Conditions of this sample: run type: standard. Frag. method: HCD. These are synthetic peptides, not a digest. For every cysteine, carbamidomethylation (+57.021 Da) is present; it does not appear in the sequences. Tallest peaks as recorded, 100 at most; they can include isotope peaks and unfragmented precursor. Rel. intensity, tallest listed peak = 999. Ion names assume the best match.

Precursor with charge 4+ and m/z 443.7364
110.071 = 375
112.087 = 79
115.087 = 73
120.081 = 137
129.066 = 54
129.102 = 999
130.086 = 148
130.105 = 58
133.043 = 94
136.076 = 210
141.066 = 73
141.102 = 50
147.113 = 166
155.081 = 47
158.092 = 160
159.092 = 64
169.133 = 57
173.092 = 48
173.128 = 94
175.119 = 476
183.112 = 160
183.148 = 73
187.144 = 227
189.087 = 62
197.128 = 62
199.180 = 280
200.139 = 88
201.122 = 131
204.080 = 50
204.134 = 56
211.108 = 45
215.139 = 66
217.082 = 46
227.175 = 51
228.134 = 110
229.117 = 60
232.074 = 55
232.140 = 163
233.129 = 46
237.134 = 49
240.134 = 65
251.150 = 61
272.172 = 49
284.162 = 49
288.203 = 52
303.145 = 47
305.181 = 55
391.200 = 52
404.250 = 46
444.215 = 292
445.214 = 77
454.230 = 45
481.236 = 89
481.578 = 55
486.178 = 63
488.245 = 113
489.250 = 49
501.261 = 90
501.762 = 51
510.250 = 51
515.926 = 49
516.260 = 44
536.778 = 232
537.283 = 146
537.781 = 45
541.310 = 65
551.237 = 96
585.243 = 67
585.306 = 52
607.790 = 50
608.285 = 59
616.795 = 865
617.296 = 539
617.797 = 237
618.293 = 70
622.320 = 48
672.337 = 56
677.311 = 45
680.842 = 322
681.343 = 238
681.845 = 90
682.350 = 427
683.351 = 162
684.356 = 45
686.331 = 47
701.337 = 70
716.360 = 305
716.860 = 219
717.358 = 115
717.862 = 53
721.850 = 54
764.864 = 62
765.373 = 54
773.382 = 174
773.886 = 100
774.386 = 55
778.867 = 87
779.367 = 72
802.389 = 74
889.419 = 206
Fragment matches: y_1 +R at 175.12, y_4 +PSE at 488.25, y_6 +PP at 682.35, y_8^2 +YR at 501.26, y_9^2 +A at 536.78, y_10^2 +C at 616.80, y_11^2 +K at 680.84, y_11^3 at 454.23, y_12^2 +A at 716.36, y_13^2 +N at 773.38, y_13^3 at 515.93, b_2 +LL at 227.18, y_1-NH3 at 158.09, y_10-H2O^2 at 607.79, y_10-NH3^2 at 608.29, y_13-NH3^2 at 764.86, a_2 at 199.18, int. SE-CO at 189.09, int. AK at 200.14, int. CA-CO at 204.08, int. SE at 217.08, int. LN at 228.13, int. CA at 232.07, int. CAYR at 551.24, immonium R-NH3 at 112.09, immonium C(cam) at 133.04, immonium Y at 136.08, y_4 13C at 489.25, y_8^2 13C at 501.76, y_13^3 13C at 516.26, y_9^2 13C at 537.28, y_9^2 13C2 at 537.78, y_10^2 13C at 617.30, y_10^2 13C2 at 617.80, y_10^2 13C3 at 618.29, y_11^2 13C at 681.34, y_11^2 13C2 at 681.85, y_6 13C at 683.35, y_6 13C2 at 684.36, y_12^2 13C at 716.86, y_12^2 13C2 at 717.36, y_12^2 13C3 at 717.86, y_13-NH3^2 13C at 765.37, y_13^2 13C at 773.89, y_13^2 13C2 at 774.39
Rank 1: LLNAKCAYRPPPSER, 99%
PTMs: only the fixed ones; Formula: C77H126N24O22S; Calculated monoisotopic mass: 1770.9199 Da; Precursor mass error: -1.9 ppm; Measured neutral mass: 1770.916 Da